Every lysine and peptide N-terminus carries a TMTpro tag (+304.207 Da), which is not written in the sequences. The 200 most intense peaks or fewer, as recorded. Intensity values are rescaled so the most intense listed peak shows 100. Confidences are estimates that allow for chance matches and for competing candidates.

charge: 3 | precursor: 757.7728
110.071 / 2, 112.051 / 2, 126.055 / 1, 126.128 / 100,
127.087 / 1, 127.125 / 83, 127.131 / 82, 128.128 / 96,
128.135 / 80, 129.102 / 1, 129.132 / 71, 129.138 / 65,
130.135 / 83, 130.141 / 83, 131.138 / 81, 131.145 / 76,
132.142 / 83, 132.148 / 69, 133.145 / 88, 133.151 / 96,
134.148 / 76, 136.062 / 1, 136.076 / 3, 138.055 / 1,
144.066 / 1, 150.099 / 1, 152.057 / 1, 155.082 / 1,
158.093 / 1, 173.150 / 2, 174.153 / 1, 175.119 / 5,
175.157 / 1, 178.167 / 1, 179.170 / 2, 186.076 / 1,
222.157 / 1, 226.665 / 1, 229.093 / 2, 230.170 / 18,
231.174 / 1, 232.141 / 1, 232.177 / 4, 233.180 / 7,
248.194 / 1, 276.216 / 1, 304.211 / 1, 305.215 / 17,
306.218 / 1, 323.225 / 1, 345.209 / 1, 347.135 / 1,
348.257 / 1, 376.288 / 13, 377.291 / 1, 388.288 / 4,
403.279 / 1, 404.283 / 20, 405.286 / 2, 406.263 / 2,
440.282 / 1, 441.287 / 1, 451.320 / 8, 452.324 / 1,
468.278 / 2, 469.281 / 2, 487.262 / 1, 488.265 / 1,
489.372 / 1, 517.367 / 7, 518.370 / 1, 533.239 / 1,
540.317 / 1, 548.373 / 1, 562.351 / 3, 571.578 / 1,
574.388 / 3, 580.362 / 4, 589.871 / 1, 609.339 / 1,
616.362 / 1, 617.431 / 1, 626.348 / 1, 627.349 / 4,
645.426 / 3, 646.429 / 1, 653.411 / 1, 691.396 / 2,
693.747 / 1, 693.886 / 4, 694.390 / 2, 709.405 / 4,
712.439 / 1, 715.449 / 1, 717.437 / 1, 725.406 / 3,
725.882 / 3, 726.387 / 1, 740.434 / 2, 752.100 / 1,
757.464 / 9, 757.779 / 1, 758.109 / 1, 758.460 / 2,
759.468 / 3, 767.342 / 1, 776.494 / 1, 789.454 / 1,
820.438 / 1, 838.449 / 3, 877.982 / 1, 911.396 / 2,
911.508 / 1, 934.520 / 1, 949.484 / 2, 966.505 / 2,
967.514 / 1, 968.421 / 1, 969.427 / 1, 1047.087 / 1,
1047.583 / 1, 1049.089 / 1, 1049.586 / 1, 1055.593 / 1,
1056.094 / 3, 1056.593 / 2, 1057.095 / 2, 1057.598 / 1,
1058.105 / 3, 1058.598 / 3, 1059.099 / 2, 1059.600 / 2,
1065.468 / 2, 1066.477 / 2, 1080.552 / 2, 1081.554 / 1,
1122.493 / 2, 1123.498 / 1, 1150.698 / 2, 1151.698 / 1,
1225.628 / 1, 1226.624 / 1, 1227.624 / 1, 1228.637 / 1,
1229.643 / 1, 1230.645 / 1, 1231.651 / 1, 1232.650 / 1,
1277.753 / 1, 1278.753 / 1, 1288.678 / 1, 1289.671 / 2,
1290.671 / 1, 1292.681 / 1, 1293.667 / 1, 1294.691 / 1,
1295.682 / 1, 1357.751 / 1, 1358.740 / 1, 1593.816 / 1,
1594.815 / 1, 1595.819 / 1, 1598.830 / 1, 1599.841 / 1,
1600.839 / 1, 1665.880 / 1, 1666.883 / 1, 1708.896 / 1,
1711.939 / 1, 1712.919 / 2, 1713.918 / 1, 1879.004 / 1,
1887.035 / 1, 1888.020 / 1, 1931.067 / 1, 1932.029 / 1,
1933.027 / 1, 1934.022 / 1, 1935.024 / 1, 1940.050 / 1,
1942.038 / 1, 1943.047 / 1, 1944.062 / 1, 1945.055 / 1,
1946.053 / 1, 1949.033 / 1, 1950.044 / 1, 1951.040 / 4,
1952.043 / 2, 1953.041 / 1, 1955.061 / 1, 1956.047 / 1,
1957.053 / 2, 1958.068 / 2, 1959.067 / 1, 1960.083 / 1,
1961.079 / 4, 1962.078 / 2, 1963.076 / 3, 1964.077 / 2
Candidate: VIGANKNQEEEK
Assignment confidence: confident
Modified residues: only the fixed ones | Error: -3.8 ppm | Explained intensity: 85% | Precursor neutral mass: 2270.297 Da | Order taken from the database: none
Peak annotations: reporter ion 126.128, reporter ion 133.151, reporter ion 128.128, reporter ion 133.145, reporter ion 130.135, reporter ion 132.142, reporter ion 127.125, reporter ion 130.141, reporter ion 127.131, reporter ion 131.138, reporter ion 128.135, reporter ion 131.145, reporter ion 134.148, reporter ion 129.132, reporter ion 132.148, reporter ion 129.138, b1 404.283, whole tag 305.215, a1 376.288, y1 451.320, b2 517.367, y3 709.405, y2 580.362, y4 838.449, b3 574.388, b4 645.426, y2-H2O 562.351, b5 759.468, y6 1080.552, b1 isotope 405.286, y5 966.505, y3-H2O 691.396, y5-NH3 949.484, y6 isotope 1081.554, p+++ 757.779, a4 617.431, b2 isotope 518.370, b4 isotope 646.429, y1 isotope 452.324, whole tag isotope 306.218, p-NH3+++ 752.100, internal-NKNQ 789.454, y5 isotope 967.514, b7++ 653.411, a1 isotope 377.291, y4-H2O 820.438, p+++ isotope 758.109, b8++ 717.437, a2 489.372, y10++ 877.982, y11++ 934.520

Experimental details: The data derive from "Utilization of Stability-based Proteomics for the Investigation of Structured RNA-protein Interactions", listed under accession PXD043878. The specimen is from Homo sapiens. Peptides were produced with trypsin as the protease. These are HCD spectra acquired on Orbitrap Exploris 480.